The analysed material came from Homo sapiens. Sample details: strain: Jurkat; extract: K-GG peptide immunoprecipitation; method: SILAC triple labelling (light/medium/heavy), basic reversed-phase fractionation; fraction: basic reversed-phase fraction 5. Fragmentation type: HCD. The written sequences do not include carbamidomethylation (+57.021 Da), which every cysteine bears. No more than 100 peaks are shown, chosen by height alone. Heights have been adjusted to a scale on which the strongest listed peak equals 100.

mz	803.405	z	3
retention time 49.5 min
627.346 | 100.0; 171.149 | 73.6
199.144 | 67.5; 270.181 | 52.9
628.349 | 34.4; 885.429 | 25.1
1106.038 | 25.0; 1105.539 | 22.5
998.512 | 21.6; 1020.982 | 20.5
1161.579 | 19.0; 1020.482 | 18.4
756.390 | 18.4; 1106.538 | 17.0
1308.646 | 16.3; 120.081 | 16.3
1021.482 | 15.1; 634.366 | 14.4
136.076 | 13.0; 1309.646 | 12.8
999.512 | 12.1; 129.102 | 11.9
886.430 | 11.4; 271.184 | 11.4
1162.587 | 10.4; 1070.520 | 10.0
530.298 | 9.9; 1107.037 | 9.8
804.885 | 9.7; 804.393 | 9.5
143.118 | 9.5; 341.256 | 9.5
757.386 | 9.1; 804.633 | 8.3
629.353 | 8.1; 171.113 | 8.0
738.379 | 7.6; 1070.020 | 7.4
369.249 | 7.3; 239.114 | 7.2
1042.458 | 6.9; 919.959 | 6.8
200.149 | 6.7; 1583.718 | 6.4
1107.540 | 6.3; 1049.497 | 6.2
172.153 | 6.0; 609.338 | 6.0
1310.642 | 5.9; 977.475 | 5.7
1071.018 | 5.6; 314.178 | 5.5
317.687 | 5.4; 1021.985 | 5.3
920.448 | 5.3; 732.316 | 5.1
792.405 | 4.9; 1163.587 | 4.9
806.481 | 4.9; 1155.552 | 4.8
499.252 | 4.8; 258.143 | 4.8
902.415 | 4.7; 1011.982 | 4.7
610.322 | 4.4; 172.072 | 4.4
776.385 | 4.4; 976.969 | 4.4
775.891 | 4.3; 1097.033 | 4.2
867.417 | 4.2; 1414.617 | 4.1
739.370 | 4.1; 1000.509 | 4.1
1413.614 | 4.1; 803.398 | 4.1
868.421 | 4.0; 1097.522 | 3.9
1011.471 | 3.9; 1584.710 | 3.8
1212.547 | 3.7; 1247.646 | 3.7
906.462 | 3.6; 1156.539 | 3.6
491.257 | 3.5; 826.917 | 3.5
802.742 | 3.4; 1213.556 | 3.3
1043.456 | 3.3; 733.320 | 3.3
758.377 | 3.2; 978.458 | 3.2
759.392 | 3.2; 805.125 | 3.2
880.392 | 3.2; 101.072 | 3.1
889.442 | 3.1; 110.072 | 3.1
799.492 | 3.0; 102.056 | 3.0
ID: VVAVSDGETKFYLEEPPGTQ(+0.98)KL (0.60); else none of these (0.40)
Neutral mass: 2407.193 Da
Ions assigned: [(102.056, "immonium E"), (120.081, "immonium F"), (136.076, "immonium Y"), (143.118, "internal VA-CO"), (171.113, "internal VA"), (171.149, "a2"), (172.153, "a2 iso1"), (199.144, "b2"), (200.149, "b2 iso1"), (258.143, "internal Q(+0.98)K"), (270.181, "b3"), (271.184, "b3 iso1"), (341.256, "a4"), (369.249, "b4"), (491.257, "y9-H2O²⁺"), (610.322, "b7-H2O"), (627.346, "y6-NH3"), (628.349, "y6-NH3 iso1"), (629.353, "y6-NH3 iso2"), (739.370, "b8-H2O"), (775.891, "y13²⁺"), (976.969, "y17²⁺"), (977.475, "y17²⁺ iso1"), (1011.471, "y18-H2O²⁺"), (1020.482, "y18²⁺"), (1020.982, "y18²⁺ iso1"), (1021.482, "y18²⁺ iso2"), (1021.985, "y18²⁺ iso3"), (1070.020, "y19²⁺"), (1070.520, "y19²⁺ iso1"), (1071.018, "y19²⁺ iso2"), (1097.033, "y20-NH3²⁺"), (1105.539, "y20²⁺"), (1106.038, "y20²⁺ iso1"), (1106.538, "y20²⁺ iso2"), (1107.037, "y20²⁺ iso3")]